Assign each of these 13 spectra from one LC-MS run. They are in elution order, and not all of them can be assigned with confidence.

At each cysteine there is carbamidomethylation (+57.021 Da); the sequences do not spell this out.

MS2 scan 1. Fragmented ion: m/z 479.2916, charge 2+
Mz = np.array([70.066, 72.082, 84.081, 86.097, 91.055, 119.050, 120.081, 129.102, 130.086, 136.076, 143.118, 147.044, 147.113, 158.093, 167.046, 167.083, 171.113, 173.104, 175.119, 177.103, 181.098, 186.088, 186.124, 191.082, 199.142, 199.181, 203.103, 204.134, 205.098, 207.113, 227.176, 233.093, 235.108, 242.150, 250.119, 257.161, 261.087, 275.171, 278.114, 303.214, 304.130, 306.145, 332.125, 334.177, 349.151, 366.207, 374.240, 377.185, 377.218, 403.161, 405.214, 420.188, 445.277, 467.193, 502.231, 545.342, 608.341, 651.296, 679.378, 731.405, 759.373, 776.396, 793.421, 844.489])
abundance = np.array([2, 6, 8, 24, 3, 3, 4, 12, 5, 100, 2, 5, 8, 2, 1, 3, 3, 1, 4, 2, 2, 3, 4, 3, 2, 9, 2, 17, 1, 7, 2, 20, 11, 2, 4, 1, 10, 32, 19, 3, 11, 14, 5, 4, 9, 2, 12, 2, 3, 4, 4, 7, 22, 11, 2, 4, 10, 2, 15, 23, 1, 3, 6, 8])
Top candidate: LLAAGSGIAGK (prob. 0.75); or something unlisted (prob. 0.25)
Observed mass: 956.569 Da
Marked peaks: 84.081 Imm-K-NH3; 86.097 Imm-L/I; 129.102 y1-H2O; 130.086 y1-NH3; 147.113 y1; 186.124 y2-H2O; 199.181 a2; 204.134 y2; 227.176 b2; 242.150 int. GIA; 257.161 y3-H2O; 275.171 y3; 366.207 y9^2; 445.277 y5; 731.405 y9; 844.489 y10
Likely interfering peptide: YNAYAVAGK, charge 2, m/z 478.75; its peaks: 278.114 b2; 349.151 b3; 374.240 y4; 608.341 y6; 679.378 y7; 793.421 y8

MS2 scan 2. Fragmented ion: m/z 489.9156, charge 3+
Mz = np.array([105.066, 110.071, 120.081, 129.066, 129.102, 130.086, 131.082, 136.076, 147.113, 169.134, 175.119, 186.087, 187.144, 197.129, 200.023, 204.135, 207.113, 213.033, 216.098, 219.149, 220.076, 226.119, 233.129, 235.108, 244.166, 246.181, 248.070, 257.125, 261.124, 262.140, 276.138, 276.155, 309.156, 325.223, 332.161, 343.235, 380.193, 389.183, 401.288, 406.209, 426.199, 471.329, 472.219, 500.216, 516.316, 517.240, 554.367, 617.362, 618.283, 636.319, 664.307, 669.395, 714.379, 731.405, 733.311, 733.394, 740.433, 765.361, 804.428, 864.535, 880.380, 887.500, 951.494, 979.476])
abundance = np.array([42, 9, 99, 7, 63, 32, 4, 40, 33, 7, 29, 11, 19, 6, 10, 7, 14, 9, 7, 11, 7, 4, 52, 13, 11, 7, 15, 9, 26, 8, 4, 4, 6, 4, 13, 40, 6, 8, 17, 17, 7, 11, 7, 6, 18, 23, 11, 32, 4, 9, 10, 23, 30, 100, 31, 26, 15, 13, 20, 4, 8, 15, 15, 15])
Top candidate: PYAGQFADM(+15.99)KPVK (prob. 0.90)
Mass error: +1.5 ppm; Observed mass: 1466.725 Da
Marked peaks: 120.081 Imm-F; 129.102 y1-H2O; 130.086 y1-NH3; 136.076 Imm-Y; 147.113 y1; 233.129 a2; 246.181 y2; 257.125 int. AGQ; 261.124 b2; 325.223 y3-H2O; 332.161 b3; 343.235 y3; 389.183 b4; 471.329 y4; 500.216 b5-NH3; 517.240 b5; 554.367 y5-CH4SO; 636.319 a6; 664.307 b6; 669.395 y6-CH4SO; 733.394 y6; 740.433 y7-CH4SO; 804.428 y7; 887.500 y8-CH4SO; 951.494 y8

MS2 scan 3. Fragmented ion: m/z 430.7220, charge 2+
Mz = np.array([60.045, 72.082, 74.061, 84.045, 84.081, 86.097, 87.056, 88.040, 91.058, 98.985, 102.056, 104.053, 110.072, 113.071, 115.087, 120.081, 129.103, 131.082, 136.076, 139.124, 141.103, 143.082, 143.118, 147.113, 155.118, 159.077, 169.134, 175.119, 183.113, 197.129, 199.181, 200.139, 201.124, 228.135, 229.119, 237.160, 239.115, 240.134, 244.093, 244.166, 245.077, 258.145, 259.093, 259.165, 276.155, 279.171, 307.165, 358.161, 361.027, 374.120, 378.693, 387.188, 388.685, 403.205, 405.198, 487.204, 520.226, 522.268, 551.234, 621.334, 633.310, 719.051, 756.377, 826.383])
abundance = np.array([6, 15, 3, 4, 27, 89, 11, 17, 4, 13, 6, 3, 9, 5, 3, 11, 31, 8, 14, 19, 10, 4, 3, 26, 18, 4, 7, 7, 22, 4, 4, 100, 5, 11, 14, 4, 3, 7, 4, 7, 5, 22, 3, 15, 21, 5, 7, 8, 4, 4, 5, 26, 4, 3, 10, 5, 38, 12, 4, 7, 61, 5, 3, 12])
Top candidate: NILDEEK (prob. 0.90)
Mass error: +0.9 ppm; Observed mass: 859.429 Da
Marked peaks: 84.045 Imm-E-H2O; 84.081 Imm-K-NH3; 86.097 Imm-L/I; 87.056 a1; 88.040 Imm-D; 102.056 Imm-E; 129.103 y1-H2O; 147.113 y1; 200.139 a2; 201.124 int. LD-CO; 228.135 b2; 229.119 int. LD; 245.077 int. DE; 258.145 y2-H2O; 259.093 int. EE; 276.155 y2; 358.161 int. LDE; 374.120 int. DEE; 387.188 y3-H2O; 405.198 y3; 487.204 int. LDEE; 520.226 y4; 633.310 y5

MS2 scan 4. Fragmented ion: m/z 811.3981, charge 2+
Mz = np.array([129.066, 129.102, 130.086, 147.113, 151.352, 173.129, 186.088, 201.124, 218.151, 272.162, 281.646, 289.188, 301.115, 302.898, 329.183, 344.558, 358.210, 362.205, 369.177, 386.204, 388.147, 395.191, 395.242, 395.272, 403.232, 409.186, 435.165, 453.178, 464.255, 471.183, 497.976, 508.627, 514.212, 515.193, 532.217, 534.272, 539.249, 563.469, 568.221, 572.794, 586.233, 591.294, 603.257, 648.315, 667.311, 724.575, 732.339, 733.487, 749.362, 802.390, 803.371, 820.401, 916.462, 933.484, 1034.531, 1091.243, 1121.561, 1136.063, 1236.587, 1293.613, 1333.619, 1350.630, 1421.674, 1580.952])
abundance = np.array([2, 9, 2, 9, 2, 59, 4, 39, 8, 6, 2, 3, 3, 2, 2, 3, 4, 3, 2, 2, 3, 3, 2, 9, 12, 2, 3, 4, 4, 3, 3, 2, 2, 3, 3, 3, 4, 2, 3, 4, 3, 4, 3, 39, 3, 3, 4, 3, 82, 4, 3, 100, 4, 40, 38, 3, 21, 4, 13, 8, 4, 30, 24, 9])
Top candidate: unassigned
Observed mass: 1620.782 Da

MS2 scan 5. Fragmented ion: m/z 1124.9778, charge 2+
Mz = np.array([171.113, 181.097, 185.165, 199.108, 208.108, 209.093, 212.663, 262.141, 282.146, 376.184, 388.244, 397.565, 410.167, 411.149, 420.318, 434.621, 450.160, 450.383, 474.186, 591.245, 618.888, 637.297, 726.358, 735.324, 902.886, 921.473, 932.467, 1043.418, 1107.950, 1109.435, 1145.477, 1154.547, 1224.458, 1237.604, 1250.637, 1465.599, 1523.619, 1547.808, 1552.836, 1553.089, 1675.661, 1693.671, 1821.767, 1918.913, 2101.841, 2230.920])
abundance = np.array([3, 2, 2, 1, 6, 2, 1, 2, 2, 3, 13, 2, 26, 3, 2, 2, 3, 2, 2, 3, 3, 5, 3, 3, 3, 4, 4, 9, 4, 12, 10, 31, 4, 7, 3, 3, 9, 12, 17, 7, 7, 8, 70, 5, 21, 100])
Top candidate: not identified
Observed mass: 2247.941 Da

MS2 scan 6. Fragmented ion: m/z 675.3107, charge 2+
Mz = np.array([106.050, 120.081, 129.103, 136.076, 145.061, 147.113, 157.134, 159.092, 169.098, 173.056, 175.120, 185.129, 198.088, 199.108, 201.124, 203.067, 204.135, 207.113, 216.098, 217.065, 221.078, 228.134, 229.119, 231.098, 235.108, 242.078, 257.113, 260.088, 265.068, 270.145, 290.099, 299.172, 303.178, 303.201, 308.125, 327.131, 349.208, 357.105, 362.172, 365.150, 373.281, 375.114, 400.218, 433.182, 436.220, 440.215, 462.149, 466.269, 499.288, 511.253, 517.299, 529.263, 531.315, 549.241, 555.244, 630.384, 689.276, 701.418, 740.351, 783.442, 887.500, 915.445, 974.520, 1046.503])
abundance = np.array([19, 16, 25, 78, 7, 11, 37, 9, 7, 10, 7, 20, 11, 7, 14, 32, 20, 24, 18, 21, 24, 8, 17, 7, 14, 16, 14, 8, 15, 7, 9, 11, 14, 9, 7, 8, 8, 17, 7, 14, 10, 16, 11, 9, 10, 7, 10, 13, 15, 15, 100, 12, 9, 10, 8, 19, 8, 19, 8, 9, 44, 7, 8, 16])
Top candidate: AINTELDLDGSDS (prob. 0.90)
Mass error: +5.5 ppm; Observed mass: 1348.607 Da
Marked peaks: 106.050 y1; 157.134 a2; 185.129 b2; 203.067 y2-H2O; 221.078 y2; 242.078 int. DGS-H2O; 260.088 int. DGS; 290.099 y3-H2O; 299.172 b3; 375.114 int. DGSD; 400.218 b4; 462.149 y5-H2O; 511.253 b5-H2O; 529.263 b5; 740.351 b7-NH3
Likely interfering peptide: SGYGVWAIPATTK, charge 2, m/z 675.86; its peaks: 145.061 b2; 147.113 y1; 308.125 b3; 349.208 y3; 365.150 b4; 517.299 y5; 630.384 y6; 701.418 y7; 887.500 y8

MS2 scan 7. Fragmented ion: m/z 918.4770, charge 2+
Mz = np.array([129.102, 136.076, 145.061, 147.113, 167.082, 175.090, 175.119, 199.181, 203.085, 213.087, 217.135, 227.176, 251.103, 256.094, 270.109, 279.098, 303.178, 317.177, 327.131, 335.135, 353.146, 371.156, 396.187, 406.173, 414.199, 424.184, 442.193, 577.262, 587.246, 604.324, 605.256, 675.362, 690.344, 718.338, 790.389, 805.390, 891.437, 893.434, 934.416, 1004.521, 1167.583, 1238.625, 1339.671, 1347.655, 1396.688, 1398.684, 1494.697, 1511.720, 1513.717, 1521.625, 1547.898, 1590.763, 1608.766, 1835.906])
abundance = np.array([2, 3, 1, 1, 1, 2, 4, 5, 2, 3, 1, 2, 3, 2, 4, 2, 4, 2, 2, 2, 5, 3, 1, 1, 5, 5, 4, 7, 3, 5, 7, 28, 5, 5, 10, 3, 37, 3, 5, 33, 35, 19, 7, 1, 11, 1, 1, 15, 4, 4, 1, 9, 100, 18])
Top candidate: no peptide assigned
Observed mass: 1834.939 Da

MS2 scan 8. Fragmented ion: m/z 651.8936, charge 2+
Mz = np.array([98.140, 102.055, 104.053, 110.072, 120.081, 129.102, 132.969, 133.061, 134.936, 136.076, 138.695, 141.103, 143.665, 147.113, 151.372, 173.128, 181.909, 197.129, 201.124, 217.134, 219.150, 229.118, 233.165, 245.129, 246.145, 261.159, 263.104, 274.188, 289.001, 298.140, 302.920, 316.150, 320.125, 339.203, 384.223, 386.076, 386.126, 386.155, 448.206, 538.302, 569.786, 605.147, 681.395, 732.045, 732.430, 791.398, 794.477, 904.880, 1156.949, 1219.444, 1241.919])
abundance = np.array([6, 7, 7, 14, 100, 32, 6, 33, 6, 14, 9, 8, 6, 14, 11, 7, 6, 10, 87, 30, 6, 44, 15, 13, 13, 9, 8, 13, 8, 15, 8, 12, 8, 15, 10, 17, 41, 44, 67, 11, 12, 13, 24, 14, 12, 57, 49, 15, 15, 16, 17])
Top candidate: none found
Observed mass: 1301.773 Da

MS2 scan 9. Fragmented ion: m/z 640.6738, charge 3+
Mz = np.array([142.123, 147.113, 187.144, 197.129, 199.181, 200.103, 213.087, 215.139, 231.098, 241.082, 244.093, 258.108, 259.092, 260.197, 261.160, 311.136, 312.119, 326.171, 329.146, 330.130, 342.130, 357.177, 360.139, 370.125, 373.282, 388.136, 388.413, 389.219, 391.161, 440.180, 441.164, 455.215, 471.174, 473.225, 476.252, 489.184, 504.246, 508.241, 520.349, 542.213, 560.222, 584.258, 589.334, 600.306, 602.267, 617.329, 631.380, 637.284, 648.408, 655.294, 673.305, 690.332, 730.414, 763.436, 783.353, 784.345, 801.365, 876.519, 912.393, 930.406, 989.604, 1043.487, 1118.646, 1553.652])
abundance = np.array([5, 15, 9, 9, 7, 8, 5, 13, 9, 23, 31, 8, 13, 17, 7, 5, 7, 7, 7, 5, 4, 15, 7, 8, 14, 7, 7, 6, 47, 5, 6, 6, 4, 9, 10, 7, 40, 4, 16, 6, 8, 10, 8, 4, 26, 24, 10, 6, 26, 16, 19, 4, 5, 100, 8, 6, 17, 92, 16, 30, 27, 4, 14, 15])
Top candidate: not identified
Observed mass: 1919.000 Da
Some peaks fit a peptide that may have been co-isolated: LTEEEAQELIDQFIIK, charge 3, m/z 640.34; its peaks: 147.113 y1; 215.139 b2; 260.197 y2; 373.282 y3; 473.225 b4; 520.349 y4; 602.267 b5; 648.408 y5; 673.305 b6; 763.436 y6; 801.365 b7; 876.519 y7; 930.406 b8; 989.604 y8; 1043.487 b9; 1118.646 y9

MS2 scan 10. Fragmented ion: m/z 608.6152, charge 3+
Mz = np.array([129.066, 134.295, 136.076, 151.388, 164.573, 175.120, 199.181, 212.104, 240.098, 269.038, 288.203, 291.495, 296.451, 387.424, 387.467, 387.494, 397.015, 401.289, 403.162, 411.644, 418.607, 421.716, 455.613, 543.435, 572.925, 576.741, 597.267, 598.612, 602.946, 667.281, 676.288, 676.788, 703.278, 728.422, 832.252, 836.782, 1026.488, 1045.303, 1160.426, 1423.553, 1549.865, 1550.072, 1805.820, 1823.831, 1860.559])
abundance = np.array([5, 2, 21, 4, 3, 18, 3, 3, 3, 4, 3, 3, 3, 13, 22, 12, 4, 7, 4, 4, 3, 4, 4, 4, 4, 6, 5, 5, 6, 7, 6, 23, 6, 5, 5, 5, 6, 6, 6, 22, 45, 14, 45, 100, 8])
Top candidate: no confident match
Observed mass: 1822.824 Da

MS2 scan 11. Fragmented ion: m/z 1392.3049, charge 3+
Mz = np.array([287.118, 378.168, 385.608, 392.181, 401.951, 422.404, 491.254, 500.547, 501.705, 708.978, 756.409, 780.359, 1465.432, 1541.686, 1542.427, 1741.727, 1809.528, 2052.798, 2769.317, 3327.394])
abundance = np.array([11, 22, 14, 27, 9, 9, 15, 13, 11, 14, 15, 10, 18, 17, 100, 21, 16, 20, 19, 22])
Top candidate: no peptide assigned
Observed mass: 4173.893 Da

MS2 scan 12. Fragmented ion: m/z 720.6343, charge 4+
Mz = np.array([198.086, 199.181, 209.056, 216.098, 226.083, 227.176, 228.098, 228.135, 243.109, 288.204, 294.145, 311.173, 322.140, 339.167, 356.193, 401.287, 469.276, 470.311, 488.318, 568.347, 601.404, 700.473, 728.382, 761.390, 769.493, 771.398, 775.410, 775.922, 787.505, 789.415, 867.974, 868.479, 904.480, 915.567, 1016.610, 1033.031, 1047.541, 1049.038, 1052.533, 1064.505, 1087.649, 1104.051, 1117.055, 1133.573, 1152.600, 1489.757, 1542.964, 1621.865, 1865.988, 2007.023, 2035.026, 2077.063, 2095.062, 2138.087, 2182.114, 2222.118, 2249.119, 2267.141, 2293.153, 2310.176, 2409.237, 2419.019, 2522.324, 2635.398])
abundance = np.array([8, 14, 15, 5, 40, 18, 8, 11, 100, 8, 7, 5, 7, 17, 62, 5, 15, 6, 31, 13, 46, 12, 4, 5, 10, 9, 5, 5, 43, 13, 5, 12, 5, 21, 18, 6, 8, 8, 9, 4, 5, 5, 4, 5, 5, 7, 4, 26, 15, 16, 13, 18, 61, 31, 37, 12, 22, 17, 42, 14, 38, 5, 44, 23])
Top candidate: unidentified
Observed mass: 2878.508 Da

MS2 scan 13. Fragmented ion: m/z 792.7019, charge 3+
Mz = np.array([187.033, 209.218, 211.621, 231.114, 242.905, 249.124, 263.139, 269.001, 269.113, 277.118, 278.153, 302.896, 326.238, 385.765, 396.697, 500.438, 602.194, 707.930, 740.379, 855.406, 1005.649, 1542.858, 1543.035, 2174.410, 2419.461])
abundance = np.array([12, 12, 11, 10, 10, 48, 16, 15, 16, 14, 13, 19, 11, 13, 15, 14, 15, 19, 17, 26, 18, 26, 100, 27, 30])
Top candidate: EFFESAHLSSEGSLDMFAIMK (prob. 0.60); or something unlisted (prob. 0.40)
Observed mass: 2375.084 Da
Marked peaks: 249.124 a2; 277.118 b2; 278.153 y2; 740.379 y6; 855.406 y7

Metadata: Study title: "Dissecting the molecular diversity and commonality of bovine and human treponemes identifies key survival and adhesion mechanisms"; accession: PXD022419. Enzyme: trypsin. Instrument: Q Exactive.